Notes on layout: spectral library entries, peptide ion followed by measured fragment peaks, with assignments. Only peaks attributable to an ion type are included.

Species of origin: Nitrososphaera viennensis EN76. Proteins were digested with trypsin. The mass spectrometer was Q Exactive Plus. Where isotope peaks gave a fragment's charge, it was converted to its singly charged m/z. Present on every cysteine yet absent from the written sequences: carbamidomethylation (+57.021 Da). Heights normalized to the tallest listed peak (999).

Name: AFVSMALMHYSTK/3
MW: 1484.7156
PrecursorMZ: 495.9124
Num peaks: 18
104.053 174 immonium M
110.071 29 immonium H
120.081 999 immonium F
129.103 86 y1-H2O
130.086 26 y1-NH3
136.076 84 immonium Y
147.113 67 y1
187.108 39 int. VS
191.086 252 int. SM-CO
191.118 733 a2
219.079 119 int. SM
219.112 322 b2
290.117 163 int. SMA
453.228 33 int. ALMH
498.255 53 y4
635.314 122 y5
879.439 77 y7
950.472 226 y8
Confidence: very high

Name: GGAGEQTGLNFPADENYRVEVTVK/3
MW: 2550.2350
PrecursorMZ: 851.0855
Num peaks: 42
186.087 53 b3
187.071 121 int. GE
212.103 23 int. QT-H2O
215.114 27 a4
228.134 23 int. LN
230.113 39 int. QT
240.098 24 int. EQ-H2O
243.109 67 b4
244.092 21 int. EN
246.181 65 y2
258.108 55 int. EQ
269.126 35 int. QTG-H2O
285.156 62 int. GLN
287.135 25 int. QTG
297.119 82 int. GEQ-H2O
315.130 57 int. GEQ
344.156 49 a5
347.229 97 y3
354.140 145 b5-H2O
372.151 71 b5
386.204 25 int. TGLN
446.297 56 y4
482.200 38 b6-H2O
483.189 20 b6-NH3
500.210 47 b6
583.245 70 b7-H2O
601.256 35 b7
753.349 32 b9-H2O
845.417 22 parent-NH3³⁺
1236.655 125 y10
1422.716 62 y12
1502.749 29 y13-NH3
1519.775 999 y13
1666.845 309 y14
1763.862 24 y15-NH3
1780.888 292 y15
1893.964 105 y16
1950.993 445 y17
2035.021 38 y18-NH3
2052.041 396 y18
2163.081 188 y19-NH3
2180.100 107 y19
Confidence: very high